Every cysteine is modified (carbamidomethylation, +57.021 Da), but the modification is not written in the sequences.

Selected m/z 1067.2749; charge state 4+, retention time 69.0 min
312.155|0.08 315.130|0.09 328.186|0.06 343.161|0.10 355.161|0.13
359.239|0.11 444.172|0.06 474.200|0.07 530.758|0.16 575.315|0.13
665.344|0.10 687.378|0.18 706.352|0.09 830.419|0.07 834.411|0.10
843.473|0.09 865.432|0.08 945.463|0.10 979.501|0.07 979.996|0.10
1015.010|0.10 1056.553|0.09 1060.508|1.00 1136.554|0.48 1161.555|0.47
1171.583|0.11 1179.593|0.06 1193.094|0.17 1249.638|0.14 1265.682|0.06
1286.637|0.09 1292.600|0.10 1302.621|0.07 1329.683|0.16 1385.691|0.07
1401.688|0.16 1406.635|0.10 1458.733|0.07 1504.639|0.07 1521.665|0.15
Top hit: M[+15.9949]M[+15.9949]AILDPVKVVIDNYPEGETEYLEVVNNLENEELGVR
Estimated confidence: tentative, 60%
Precursor neutral mass: 4265.070 Da
Fragment matches:
312.155|0.08[internal-DPV] 315.130|0.09[none] 328.186|0.06[internal-VID] 343.161|0.10[internal-IDN] 355.161|0.13[none]
359.239|0.11[none] 444.172|0.06[none] 474.200|0.07[none] 530.758|0.16[none] 575.315|0.13[none]
665.344|0.10[none] 687.378|0.18[none] 706.352|0.09[none] 830.419|0.07[none] 834.411|0.10[none]
843.473|0.09[none] 865.432|0.08[none] 945.463|0.10[y8] 979.501|0.07[none] 979.996|0.10[none]
1015.010|0.10[none] 1056.553|0.09[none] 1060.508|1.00[y18^2+] 1136.554|0.48[none] 1161.555|0.47[none]
1171.583|0.11[none] 1179.593|0.06[none] 1193.094|0.17[none] 1249.638|0.14[none] 1265.682|0.06[none]
1286.637|0.09[y11] 1292.600|0.10[none] 1302.621|0.07[none] 1329.683|0.16[none] 1385.691|0.07[y12]
1401.688|0.16[none] 1406.635|0.10[none] 1458.733|0.07[none] 1504.639|0.07[none] 1521.665|0.15[none]

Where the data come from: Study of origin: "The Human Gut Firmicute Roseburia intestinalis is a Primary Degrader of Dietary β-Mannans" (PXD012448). Biological source: Roseburia intestinalis L1-82. Sample conditions: strain: L1-82; genome: PRJNA30005; medium: YCFA with 0.5% glucose; time: mid-exponential phase. Peptides were produced with trypsin as the protease. Precursors were fragmented using HCD; instrument: Q Exactive.